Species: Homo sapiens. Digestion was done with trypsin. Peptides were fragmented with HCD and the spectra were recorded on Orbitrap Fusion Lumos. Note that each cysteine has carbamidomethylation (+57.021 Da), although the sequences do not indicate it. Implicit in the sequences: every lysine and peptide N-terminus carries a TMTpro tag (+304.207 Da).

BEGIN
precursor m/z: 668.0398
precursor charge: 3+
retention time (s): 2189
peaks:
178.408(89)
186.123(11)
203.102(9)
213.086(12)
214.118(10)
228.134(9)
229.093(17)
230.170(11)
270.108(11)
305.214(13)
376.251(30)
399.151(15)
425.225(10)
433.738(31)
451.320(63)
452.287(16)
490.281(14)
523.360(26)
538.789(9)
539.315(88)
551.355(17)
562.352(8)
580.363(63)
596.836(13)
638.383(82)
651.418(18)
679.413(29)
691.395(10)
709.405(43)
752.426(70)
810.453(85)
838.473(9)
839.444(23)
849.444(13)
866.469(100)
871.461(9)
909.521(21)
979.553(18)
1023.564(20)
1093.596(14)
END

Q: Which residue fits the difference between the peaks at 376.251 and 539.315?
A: The spacing comes out at 163.064. That corresponds to tyrosine (Y), residue mass 163.063.

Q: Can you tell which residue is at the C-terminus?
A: That is lysine (K).

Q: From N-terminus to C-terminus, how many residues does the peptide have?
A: 12 residues long.

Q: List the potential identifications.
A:
1. AYVNNLNVTEEK (prob. 99%)

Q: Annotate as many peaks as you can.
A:
866.47 b5+
539.32 b2+
810.45 y4+
638.38 b3+
752.43 b4+
451.32 y1+
580.36 y2+
709.41 y3+
376.25 b1+
909.52 y5+
1023.56 y6+
979.55 b6+
229.09 int NN
1093.60 b7+
305.21 cleaved tag
849.44 b5-NH3+
186.12 int VN-CO
691.40 y3-H2O+
214.12 int VN
228.13 int NL
838.47 a5+
562.35 y2-H2O+

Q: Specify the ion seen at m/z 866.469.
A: Identity of m/z 866.469: b5+ - the first 5 residues (AYVNN), charge 1+.

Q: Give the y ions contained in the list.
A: y1, y2, y3, y4, y5 and y6.

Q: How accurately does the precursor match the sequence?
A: The calculated value is m/z 668.0415, and the resulting error is -2.6 ppm.

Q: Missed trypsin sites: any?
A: Zero missed sites.